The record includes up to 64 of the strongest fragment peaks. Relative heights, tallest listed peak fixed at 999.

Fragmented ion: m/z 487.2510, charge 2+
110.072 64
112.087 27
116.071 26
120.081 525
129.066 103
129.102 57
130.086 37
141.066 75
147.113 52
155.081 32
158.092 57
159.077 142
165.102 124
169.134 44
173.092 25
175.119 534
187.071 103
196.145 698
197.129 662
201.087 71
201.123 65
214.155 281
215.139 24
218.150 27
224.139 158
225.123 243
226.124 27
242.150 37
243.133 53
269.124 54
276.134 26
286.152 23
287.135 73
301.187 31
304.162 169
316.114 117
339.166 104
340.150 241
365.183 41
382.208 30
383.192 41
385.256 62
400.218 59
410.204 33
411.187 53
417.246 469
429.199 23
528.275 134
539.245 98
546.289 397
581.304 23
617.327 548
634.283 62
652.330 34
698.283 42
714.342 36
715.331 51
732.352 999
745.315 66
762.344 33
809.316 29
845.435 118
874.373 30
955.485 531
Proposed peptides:
- QLDAELER, 0.99
Modified residues: none
Neutral mass: 972.487 Da
Identified fragments:
immonium R-NH3	112.087
y1-NH3	158.092
DA-CO internal	159.077
AE-CO internal	173.092
y1	175.119
DA internal	187.071
AE internal	201.087
a2	214.155
EL-CO internal	215.139
b2-H2O	224.139
b2-NH3	225.123
b2	242.150
EL internal	243.133
y2-H2O	286.152
y2-NH3	287.135
y2	304.162
DAE internal	316.114
b3-H2O	339.166
b3-NH3	340.150
y3-NH3	400.218
b4-H2O	410.204
b4-NH3	411.187
y3	417.246
LDAE internal	429.199
y4-H2O	528.275
b5-H2O	539.245
y4	546.289
y5	617.327
b6-H2O	652.330
y6-H2O	714.342
y6-NH3	715.331
y6	732.352
y7	845.435

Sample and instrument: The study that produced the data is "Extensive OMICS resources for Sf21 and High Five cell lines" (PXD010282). Species listed for the study: Spodoptera frugiperda and Trichoplusia ni. Conditions of this sample: strain: Sf21; material: cells; extract: tryptic peptides, high pH reversed-phase prefractionated; method: MaxQuant Andromeda peak list, HCD FTMS. The digesting enzyme was trypsin. Fragment m/z values are singly charged equivalents where a charge could be assigned, and as recorded otherwise.